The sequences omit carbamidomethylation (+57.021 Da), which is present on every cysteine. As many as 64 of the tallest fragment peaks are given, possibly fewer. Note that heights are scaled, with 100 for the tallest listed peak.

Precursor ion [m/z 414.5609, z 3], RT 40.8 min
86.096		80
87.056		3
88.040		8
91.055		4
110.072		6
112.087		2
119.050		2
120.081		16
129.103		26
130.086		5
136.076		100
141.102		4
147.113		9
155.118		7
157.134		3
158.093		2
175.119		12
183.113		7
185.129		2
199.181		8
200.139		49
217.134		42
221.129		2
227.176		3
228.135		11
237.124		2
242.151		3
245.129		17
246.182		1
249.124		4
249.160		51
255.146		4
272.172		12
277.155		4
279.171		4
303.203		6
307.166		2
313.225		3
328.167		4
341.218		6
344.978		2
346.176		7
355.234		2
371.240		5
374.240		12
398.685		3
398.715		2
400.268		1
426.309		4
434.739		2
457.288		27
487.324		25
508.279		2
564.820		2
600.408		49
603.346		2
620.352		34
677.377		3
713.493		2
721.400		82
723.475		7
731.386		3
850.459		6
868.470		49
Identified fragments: 175.119 is y_1 | 272.172 is y_2 | 400.268 is y_3 | 457.288 is y_4 | 620.352 is y_5 | 721.400 is y_6 | 868.470 is y_7 | 434.739 is y_7++ | 277.155 is b_2 | 158.093 is y_1-NH3 | 255.146 is y_2-NH3 | 850.459 is y_7-H2O | 249.160 is a_2 | 217.134 is int. PF-CO | 221.129 is int. FT-CO | 245.129 is int. PF | 249.124 is int. FT | 328.167 is int. PFT-H2O | 346.176 is int. PFT | 86.096 is Imm-L/I | 112.087 is Imm-R-NH3 | 120.081 is Imm-F | 136.076 is Imm-Y
Proposed sequence: YLPFTYGKPR
How sure: 99%
Not ruled out: none found
Modifications: none
Monoisotopic mass: 1240.6604 Da
Mass error: +0.3 ppm
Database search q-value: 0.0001
Protein: Protein RER1 (G4LUA8)
Taxon: Schistosoma mansoni
Order not fixed by the main ion series: Y1-L2

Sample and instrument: Species: Schistosoma mansoni. Recorded for this sample: material: esophageal fragment; time: adult, 45 days after mouse infection. Proteolytic enzyme: trypsin.